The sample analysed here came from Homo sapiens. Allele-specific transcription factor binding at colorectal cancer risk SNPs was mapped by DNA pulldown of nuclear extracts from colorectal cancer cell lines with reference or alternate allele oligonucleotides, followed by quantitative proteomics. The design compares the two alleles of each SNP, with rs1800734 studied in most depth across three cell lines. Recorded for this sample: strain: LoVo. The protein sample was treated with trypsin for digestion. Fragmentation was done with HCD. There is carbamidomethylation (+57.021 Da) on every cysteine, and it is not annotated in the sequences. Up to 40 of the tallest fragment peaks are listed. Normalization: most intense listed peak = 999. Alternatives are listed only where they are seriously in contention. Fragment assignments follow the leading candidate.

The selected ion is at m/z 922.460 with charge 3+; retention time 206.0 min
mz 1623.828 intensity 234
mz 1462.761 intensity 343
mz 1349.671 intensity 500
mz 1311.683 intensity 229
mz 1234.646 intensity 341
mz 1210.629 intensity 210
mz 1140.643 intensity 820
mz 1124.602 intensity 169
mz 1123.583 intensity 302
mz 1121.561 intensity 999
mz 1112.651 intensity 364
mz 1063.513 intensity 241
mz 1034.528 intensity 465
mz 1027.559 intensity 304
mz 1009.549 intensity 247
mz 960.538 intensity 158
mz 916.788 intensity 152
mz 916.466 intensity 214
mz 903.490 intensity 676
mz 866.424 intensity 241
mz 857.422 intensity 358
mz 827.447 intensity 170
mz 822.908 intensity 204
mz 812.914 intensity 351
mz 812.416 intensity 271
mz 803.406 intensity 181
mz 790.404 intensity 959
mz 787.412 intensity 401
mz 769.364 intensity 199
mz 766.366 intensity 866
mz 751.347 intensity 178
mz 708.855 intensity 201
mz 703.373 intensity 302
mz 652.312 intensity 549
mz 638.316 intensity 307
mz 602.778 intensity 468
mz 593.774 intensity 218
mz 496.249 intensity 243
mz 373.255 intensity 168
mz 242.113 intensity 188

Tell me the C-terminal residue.
The residue is arginine (R).

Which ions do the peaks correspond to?
| m/z | ion |
|---|---|
| 373.255 | y3 +VVR |
| 703.373 | y6 +SQD |
| 790.404 | y7 +S |
| 903.490 | y8 +L |
| 1034.528 | y9 +M |
| 1121.561 | y10 +S |
| 1234.646 | y11 +I |
| 1349.671 | y12 +D |
| 1462.761 | y13 +L |
| 496.249 | b5 |
| 769.364 | b7 +SW |
| 602.778 | b11++ |
| 652.312 | b12++ +V |
| 708.855 | b13++ +L |
| 766.366 | b14++ +D |
| 822.908 | b15++ +I |
| 242.113 | b3-H2O |
| 751.347 | b7-H2O |
| 593.774 | b11-H2O++ |
| 857.422 | b16-H2O++ |
| 916.788 | p-NH3+++ |

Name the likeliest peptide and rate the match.
#1 SATVHSWPHSNVLDISMLSSQDVVR (very strong, 99%)

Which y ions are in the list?
y3, y6, y7, y8, y9, y10, y11, y12 and y13.

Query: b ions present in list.
b5, b7, b11, b12, b13, b14 and b15.

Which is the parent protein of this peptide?
Mediator of RNA polymerase II transcription subunit 13-like (MED13L, Q71F56), residues 1301 to 1325.